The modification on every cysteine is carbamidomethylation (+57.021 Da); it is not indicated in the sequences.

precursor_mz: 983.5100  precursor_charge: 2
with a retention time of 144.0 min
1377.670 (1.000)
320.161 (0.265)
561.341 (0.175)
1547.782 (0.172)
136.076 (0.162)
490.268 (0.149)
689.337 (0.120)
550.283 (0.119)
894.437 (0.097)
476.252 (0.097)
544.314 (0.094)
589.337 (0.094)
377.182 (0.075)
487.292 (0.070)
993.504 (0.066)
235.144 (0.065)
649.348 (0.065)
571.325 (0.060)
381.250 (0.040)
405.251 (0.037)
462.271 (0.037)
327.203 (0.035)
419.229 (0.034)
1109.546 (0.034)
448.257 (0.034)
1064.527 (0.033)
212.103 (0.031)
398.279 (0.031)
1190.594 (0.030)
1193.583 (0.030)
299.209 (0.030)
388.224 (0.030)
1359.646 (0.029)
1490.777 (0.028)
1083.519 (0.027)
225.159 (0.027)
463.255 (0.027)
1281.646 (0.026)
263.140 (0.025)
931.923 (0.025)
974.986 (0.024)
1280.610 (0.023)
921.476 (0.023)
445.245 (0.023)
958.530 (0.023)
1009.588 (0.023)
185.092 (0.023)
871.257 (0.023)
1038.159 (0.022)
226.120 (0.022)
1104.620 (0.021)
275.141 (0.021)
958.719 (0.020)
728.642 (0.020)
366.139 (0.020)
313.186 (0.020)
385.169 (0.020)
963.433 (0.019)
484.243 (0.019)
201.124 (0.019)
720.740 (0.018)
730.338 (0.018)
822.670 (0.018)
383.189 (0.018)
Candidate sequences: {"GVYVGLPSEAVNMVSSQTK": "very likely, 90%"}
Modified residues: none | Elemental formula: C85H140N22O29S | Calculated mass: 1964.9877 Da | Cleavages seen: 12 of 18 | Source protein: Overexpressed in colon carcinoma 1 protein (OCC1, Q8TAD7) | Neutral mass: 1965.005 Da | Order not shown by the fragments: G1-Y3, N12-M13, S16-K19
Ion assignments:
y4	463.255
y5 +S	550.283
y6 +V	649.348
y8 +NM	894.437
y9 +V	993.504
y10 +A	1064.527
y11 +E	1193.583
y12 +S	1280.610
y13 +P	1377.670
y13++	689.337
y15 +GL	1547.782
b3 +GVY	320.161
b4 +V	419.229
b5 +G	476.252
b6 +L	589.337
y4-H2O	445.245
y13-H2O	1359.646
b6-H2O	571.325
a5	448.257
a6	561.341
precursor-NH3++	974.986
internal-PS	185.092
internal-VY-CO	235.144
internal-VY	263.140
internal-PSEA	385.169
internal-PSEAV	484.243
imm(Y)	136.076

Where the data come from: Derived from Homo sapiens. Recorded for this sample: material: glioblastoma cell line cells. Fragmentation mode: HCD.